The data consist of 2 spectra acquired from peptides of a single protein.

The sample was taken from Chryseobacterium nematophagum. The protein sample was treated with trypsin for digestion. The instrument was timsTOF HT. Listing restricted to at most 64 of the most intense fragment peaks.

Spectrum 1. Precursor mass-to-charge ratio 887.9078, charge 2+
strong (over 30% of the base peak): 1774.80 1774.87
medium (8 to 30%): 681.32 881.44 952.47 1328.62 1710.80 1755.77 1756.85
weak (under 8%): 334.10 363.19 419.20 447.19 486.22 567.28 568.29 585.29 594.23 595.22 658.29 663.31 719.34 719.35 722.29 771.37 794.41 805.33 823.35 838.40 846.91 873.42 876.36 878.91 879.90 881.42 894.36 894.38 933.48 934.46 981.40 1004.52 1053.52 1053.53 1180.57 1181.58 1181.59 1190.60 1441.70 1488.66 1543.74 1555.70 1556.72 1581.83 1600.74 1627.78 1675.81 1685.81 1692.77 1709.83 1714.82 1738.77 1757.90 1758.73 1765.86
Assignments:
- y3, 363.19
- y5, 567.28
- y6, 681.32
- y7, 794.41
- y8, 881.44
- y9, 952.47
- y10, 1053.52
- y11, 1181.58
- y12, 1328.62
- y13, 1441.70
- y14, 1556.72
- b3, 334.10
- b4, 447.19
- b5, 594.23
- b6, 722.29
- b8, 894.36
- b9, 981.40
- y6-H2O, 663.31
- y9-H2O, 934.46
- b6-CH4SO, 658.29
- b7-H2O, 805.33
- b8-H2O, 876.36
- a4, 419.20
- parent-H2O 2+, 878.91
- parent, 1774.80
Candidate peptides:
- AM[Oxidation]DLM[Oxidation]QTASLNGFDTK [99%]
Likely also present: VPTSAEWATLNTNNTR (2+), giving b6 585.29, y6 719.34, b7 771.37, y8 933.48, y9 1004.52, y15 1675.81

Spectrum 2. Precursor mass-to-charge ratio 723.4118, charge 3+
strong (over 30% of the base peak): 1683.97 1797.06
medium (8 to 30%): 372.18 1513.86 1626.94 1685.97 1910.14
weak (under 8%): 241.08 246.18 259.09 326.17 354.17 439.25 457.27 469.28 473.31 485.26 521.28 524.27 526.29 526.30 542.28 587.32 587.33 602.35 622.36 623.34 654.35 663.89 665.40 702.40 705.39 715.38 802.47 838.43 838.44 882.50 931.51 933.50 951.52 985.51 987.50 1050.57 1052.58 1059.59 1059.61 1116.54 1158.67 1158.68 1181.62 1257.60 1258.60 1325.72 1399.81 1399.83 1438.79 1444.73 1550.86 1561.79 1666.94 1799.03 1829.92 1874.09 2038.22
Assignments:
- y2, 246.18
- y4, 473.31
- y5, 602.35
- y7, 802.47
- y8, 931.51
- y9, 1059.61
- y10, 1158.67
- y13, 1399.81
- y14, 1513.86
- y15, 1626.94
- y16, 1683.97
- y17, 1797.06
- y18, 1910.14
- b2, 259.09
- b3, 372.18
- b4, 485.26
- b5, 542.28
- y16-NH3, 1666.94
- b2-H2O, 241.08
- b3-H2O, 354.17
- b5-H2O, 524.27
- a4, 457.27
Candidate peptides:
- EELIGINAGIVKEVTENLVK [99%]
Likely also present: DKVIMPTEAMVLNTFESIK (3+), giving b5 587.33, y5 623.34, y7 838.43, y8 951.52, y10 1181.62

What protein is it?
Malate dehydrogenase (D1631_07460, A0A3M7LBH1).

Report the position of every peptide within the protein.
AMDLMQTASLNGFDTK (42-57), EELIGINAGIVKEVTENLVK (89-108).

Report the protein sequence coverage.
Of the 308 residues in the protein, the peptides cover 36, or 12%.